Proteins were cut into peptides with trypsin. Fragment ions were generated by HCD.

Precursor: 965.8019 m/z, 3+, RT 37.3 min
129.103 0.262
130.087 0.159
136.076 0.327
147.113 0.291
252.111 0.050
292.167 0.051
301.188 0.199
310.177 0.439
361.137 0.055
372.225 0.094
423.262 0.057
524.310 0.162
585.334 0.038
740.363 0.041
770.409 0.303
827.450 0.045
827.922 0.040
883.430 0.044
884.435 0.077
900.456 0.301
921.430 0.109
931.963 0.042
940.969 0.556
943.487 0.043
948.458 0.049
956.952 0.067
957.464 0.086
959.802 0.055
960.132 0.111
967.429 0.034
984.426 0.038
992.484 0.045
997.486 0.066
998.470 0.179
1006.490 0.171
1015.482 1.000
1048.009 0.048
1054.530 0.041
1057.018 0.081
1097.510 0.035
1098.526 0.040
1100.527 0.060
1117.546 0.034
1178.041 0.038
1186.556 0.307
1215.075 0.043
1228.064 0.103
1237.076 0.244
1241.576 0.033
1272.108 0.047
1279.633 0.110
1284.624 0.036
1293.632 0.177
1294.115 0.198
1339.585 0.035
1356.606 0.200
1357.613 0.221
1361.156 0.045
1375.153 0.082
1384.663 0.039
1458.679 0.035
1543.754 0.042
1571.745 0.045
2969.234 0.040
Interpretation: RVNNSTLDDPEDSRIEAVTSGDTLYK (0.99)
Molecular formula: C120H195N35O48
Calculated monoisotopic mass: 2894.3894 Da
Error: -1.9 ppm
Share of listed intensity explained: 83%
Observed mass: 2894.384 Da
Residues the ladder does not order: R1-D8, P10-E11, S13-E16, G21-D22
Identified fragments: y1 at 147.113; y2 at 310.177; y3 at 423.262; y4 at 524.310; y8 at 884.435; y10 at 1054.530; y14^2+ at 770.409; y15^2+ at 827.922; y17^2+ at 940.969; y18^2+ at 998.470; b8 at 900.456; b9 at 1015.482; b11 at 1241.576; b12 at 1356.606; b16^2+ at 921.430; b17^2+ at 956.952; b18^2+ at 1006.490; b19^2+ at 1057.018; b20^2+ at 1100.527; b22^2+ at 1186.556; b23^2+ at 1237.076; b24^2+ at 1293.632; b25^2+ at 1375.153; y1-H2O at 129.103; y1-NH3 at 130.087; y2-H2O at 292.167; y12-NH3 at 1279.633; y17-H2O^2+ at 931.963; y25-H2O^2+ at 1361.156; b8-NH3 at 883.430; b9-H2O at 997.486; b12-NH3 at 1339.585; b19-H2O^2+ at 1048.009; b22-NH3^2+ at 1178.041; b23-H2O^2+ at 1228.064; b24-H2O^2+ at 1284.624; precursor-H2O^3+ at 959.802; precursor-NH3^3+ at 960.132; int. TSGD at 361.137; imm. Y at 136.076; b12 isotope at 1357.613